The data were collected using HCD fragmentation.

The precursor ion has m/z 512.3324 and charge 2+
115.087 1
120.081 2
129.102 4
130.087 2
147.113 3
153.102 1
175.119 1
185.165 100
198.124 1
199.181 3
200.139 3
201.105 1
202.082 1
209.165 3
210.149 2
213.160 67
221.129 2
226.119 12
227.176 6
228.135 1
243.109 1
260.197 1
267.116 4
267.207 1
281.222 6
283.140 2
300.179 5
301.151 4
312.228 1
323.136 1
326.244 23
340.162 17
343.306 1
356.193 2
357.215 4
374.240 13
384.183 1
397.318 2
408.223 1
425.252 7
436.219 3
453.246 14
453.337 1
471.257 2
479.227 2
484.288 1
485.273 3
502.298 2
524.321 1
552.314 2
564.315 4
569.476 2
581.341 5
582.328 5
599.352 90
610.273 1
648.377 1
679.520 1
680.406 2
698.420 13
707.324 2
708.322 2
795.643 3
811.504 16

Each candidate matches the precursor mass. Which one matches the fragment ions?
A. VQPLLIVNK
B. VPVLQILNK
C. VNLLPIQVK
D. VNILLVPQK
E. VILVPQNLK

(E)
Ion matches (b and y): 2 for A, 2 for B, 2 for C, 1 for D and 10 for E.

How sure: very strong
Annotation:
- y1, 147.11
- y2, 260.20
- y3, 374.24
- y4, 502.30
- y5, 599.35
- y5 2+, 300.18
- y6, 698.42
- y7, 811.50
- b2, 213.16
- b3, 326.24
- y1-H2O, 129.10
- y1-NH3, 130.09
- y3-NH3, 357.22
- y4-H2O, 484.29
- y4-NH3, 485.27
- y5-NH3, 582.33
- a2, 185.17
- internal PQ-CO, 198.12
- internal IL-CO, 199.18
- internal NL-CO, 200.14
- internal PQ, 226.12
- internal IL, 227.18
- internal NL, 228.14
- internal QN, 243.11
- internal PQN, 340.16
- internal QNL, 356.19
- internal PQNL, 453.25